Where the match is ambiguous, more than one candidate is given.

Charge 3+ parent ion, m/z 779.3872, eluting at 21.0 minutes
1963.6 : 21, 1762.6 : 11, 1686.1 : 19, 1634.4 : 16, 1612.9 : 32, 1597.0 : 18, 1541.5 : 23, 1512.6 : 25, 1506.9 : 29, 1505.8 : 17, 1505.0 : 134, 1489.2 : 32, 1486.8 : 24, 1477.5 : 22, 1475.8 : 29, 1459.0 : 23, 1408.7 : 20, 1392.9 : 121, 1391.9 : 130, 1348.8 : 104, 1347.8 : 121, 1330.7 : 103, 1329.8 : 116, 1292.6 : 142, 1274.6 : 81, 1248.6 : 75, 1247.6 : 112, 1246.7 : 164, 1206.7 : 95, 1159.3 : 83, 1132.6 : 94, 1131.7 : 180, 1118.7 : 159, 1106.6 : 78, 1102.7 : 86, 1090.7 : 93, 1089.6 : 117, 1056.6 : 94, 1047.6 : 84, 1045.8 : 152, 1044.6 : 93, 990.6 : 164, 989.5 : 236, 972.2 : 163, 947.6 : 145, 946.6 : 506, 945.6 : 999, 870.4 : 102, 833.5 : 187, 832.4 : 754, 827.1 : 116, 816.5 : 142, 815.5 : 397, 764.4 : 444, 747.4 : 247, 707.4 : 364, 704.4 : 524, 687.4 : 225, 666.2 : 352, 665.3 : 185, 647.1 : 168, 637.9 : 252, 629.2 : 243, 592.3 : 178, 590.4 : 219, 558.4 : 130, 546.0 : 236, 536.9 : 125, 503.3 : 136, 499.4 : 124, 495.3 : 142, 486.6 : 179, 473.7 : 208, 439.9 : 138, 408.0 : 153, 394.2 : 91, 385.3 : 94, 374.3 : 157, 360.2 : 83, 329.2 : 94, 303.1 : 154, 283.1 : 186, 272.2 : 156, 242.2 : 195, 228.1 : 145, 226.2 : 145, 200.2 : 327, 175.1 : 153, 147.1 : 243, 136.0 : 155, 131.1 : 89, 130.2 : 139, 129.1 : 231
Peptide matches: {"YRTASQGPQTDSVIQNSENIK": "99%"}
Modifications: none
Chemical formula: C97H158N30O37
Cleavages seen: 14 of 20
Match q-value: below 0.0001
Measured neutral mass: 2335.140 Da
Assigned peaks: {"147.1": "y1", "374.3": "y3", "503.3": "y4", "590.4": "y5", "704.4": "y6", "832.4": "y7", "945.6": "y8", "1044.6": "y9", "1131.7": "y10", "1246.7": "y11", "1347.8": "y12", "1475.8": "y13", "815.5": "y15++", "707.4": "b6", "764.4": "b7", "989.5": "b9", "495.3": "b9++", "546.0": "b10++", "1292.6": "b12", "647.1": "b12++", "129.1": "y1-H2O", "242.2": "y2-H2O", "1612.9": "y15-NH3", "303.1": "b2-NH3", "747.4": "b7-NH3", "536.9": "b10-H2O++", "637.9": "b12-H2O++", "1486.8": "b14-H2O", "687.4": "b13-H2O++ or y6-NH3", "946.6": "y8 isotope", "990.6": "b9 isotope", "1132.6": "y10 isotope", "1247.6": "y11 isotope", "1348.8": "y12 isotope"}

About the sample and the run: The sample is from Homo sapiens. GFP-Trap pull-down from transfected HEK cell lysates, on-bead trypsin/LysC digestion, C18 StageTip desalting; nanoLC C18 50 cm, 100 min gradient, Orbitrap Fusion with HCD and ion-trap MS/MS; Sequest HT/Proteome Discoverer search results (.msf). Recorded for this sample: strain: HEK; material: cell lysate; extract: GFP-Trap immunoprecipitation, on-bead trypsin/LysC digest; time: 2 days after transfection. The digestion used trypsin. MS instrument: Orbitrap Fusion | fragmentation: HCD. Fragment m/z values are accurate only to about 0.5.